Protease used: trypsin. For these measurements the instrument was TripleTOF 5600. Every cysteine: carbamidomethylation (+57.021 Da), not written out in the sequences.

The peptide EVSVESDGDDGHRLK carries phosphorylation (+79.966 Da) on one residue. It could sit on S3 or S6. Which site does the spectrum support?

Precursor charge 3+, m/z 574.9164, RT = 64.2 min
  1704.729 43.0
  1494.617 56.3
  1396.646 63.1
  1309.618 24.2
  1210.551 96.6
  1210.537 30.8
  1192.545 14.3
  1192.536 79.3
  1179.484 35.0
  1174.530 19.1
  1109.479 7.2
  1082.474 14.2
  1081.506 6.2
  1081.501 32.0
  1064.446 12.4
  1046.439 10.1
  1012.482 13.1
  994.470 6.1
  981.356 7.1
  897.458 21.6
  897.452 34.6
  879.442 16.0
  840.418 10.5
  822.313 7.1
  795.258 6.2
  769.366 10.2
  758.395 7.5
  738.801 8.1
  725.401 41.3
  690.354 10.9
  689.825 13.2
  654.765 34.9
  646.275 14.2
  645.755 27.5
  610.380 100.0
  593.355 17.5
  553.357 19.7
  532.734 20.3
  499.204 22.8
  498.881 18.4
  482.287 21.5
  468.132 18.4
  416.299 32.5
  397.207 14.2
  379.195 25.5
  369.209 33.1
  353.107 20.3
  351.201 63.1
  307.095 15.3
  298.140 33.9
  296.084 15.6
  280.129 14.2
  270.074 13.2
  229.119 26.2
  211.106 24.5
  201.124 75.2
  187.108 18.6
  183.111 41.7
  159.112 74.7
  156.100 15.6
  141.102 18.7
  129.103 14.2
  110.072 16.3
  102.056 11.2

S6, not S3, is consistent with y11(2+) at 654.765 and y10 at 1179.484. The modification is assigned to S6: EVSVES(ph)DGDDGHRLK.

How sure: 98%
Labelled peaks:
a1	102.056
immonium H	110.072
y1-H2O	129.103
int VS-CO	159.112
int VS	187.108
a2	201.124
b2-H2O	211.106
b2	229.119
b3-H2O	298.140
b4-H2O	397.207
y3	416.299
y13(3+)	498.881
y4	553.357
y5-NH3	593.355
y5	610.380
y11-H2O(2+)	645.755
y11(2+)	654.765
y6	725.401
y13-H2O(2+)	738.801
y8-H2O	879.442
y8	897.452
y9-H2O	994.470
y9	1012.482
y10-H3PO4	1081.501
y10	1179.484
y11-H3PO4	1210.551
y12-H3PO4	1309.618
y13-H3PO4	1396.646
y13	1494.617